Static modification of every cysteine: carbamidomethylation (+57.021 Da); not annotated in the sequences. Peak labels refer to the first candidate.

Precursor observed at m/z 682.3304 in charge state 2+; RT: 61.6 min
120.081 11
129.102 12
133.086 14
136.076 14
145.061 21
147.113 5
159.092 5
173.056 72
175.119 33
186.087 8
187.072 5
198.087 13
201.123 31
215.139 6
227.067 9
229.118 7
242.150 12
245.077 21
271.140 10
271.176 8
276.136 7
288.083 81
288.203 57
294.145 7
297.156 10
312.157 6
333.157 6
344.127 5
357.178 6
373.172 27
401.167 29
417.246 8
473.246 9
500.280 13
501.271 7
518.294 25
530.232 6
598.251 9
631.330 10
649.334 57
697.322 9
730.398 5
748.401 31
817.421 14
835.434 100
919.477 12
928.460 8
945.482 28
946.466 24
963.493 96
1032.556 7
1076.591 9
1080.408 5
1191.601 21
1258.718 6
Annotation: 835.434 [y7+], 963.493 [y8+], 288.083 [b2+], 173.056 [b1+], 649.334 [y5+], 288.203 [y2+], 175.119 [y1+], 201.123 [internal DI-CO], 748.401 [y6+], 401.167 [b3+], 945.482 [y8-H2O+], 373.172 [a3+], 518.294 [y4+], 946.466 [y8-NH3+], 1191.601 [y10+], 145.061 [a1+], 817.421 [y7-H2O+], 500.280 [y4-H2O+], 242.150 [internal IQ], 598.251 [b5-H2O+], 473.246 [y8-H2O++], 697.322 [b6-H2O+], 417.246 [y3+], 271.176 [y2-NH3+], 229.118 [internal DI], 501.271 [y4-NH3+], 357.178 [internal DIQ], 730.398 [y6-H2O+]
Plausible peptides:
- [+43.0058]-EDIQSVMTEIR (prob. 0.99)
Chemical formula: C55H94N16O22S
Error: +1.0 ppm
Share of listed intensity explained: 78%
From protein: Coatomer subunit beta (COPB1, P53618)
Residues: 470-480

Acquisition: Origin (species): Homo sapiens. Experimental condition: clinical group: histologically normal; time: adult; material: monocytes; extract: basic reversed-phase peptide fractionation; method: basic reversed-phase fractionation, LTQ Orbitrap Elite; fraction: 20. Proteins were proteolysed with trypsin. Fragmentation = HCD.